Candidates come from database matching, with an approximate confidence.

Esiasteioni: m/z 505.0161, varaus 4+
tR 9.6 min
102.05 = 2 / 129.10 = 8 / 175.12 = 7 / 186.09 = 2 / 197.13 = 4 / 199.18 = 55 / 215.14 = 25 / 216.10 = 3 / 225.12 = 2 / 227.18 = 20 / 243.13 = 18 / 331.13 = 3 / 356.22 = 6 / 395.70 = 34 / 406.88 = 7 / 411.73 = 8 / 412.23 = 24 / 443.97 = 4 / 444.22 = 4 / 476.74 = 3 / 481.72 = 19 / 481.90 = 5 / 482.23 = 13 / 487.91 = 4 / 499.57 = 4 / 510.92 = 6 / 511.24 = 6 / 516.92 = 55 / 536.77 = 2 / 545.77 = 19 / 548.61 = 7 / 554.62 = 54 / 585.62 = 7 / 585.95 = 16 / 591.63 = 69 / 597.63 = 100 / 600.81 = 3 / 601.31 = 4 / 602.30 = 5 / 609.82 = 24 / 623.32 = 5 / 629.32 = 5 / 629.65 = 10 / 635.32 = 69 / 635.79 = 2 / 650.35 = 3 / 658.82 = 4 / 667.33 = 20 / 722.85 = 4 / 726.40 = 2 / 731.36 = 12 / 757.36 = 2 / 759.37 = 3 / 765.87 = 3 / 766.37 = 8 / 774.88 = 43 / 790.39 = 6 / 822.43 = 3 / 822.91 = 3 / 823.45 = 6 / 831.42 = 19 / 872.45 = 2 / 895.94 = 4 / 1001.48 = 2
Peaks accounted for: 175.12: y1 | 790.39: y8 | 395.70: y8(2+) | 481.72: y10(2+) | 545.77: y11(2+) | 609.82: y12(2+) | 406.88: y12(3+) | 667.33: y13(2+) | 731.36: y14(2+) | 487.91: y14(3+) | 774.88: y15(2+) | 516.92: y15(3+) | 831.42: y16(2+) | 554.62: y16(3+) | 895.94: y17(2+) | 597.63: y17(3+) | 635.32: y18(3+) | 227.18: b2 | 356.22: b3 | 602.30: y6-NH3 | 536.77: y11-H2O(2+) | 600.81: y12-H2O(2+) | 658.82: y13-NH3(2+) | 722.85: y14-NH3(2+) | 765.87: y15-H2O(2+) | 766.37: y15-NH3(2+) | 822.91: y16-NH3(2+) | 199.18: a2 | 215.14: int. LE-CO | 216.10: int. SQ | 225.12: int. LE-H2O | 243.13: int. LE | 331.13: int. SQD | 102.05: immonium E
Sequence: ILELSQDKKGDGNGSSGRR, probability 99%
PTMs: none
Formula: C81H141N29O31
Calculated monoisotopic mass: 2016.0348 Da
Intensity explained: 74%
Backbone bonds with an ion: 11 of 18
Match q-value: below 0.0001
Species: Akkermansia muciniphila
Precursor neutral mass: 2016.035 Da

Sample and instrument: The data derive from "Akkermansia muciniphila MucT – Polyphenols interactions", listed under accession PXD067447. The biological material was derived from Akkermansia muciniphila ATCC BAA-835. Enzyme: trypsin. Fragmentation: HCD; instrument: Orbitrap Exploris 480.